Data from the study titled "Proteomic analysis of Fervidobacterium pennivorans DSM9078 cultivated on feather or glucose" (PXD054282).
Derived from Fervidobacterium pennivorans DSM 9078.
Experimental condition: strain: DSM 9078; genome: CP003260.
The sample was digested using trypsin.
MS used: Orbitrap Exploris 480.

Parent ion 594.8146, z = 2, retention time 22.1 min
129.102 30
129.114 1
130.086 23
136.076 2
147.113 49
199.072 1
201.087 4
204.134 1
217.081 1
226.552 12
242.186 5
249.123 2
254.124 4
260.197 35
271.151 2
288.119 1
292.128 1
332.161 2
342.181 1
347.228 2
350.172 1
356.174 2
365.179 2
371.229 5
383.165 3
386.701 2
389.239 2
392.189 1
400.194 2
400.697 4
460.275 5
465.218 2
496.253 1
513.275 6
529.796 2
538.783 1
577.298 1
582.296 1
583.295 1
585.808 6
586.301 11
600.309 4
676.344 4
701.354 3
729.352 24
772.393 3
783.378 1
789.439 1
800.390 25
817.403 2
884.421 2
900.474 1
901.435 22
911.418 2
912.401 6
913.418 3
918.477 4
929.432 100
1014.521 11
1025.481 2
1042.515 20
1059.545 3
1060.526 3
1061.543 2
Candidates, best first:
1. NREISEAELK, tentative, 50%
2. NRELSEAELK, tentative, 50%
The I/L forms fit the peaks equally well.
Peak identities (top candidate): b8 (929.43), y1 (147.11), y2 (260.20), y1-H2O (129.10), b7 (800.39), b6 (729.35), y1-NH3 (130.09), a8 (901.44), b9 (1042.52), a9 (1014.52), prec-NH3++ (586.30), b8-NH3 (912.40), b4 (513.28), prec-H2O++ (585.81), y4 (460.28), y3-H2O (371.23), y2-H2O (242.19), y6 (676.34), int. EA (201.09), b7++ (400.70), y8 (918.48), b2-NH3 (254.12), b5 (600.31), a7 (772.39), a6 (701.35), b3-NH3 (383.17), b6++ (365.18), b2 (271.15), y3 (389.24), b6-H2O++ (356.17), b9-NH3 (1025.48), b3 (400.19), b8++ (465.22), b8-H2O (911.42), y7 (789.44), imm(R) (129.11), int. SE (217.08), int. SEA (288.12), int. SE-H2O (199.07), b4-NH3 (496.25), b5-H2O (582.30), b7-NH3++ (392.19), y8-H2O (900.47)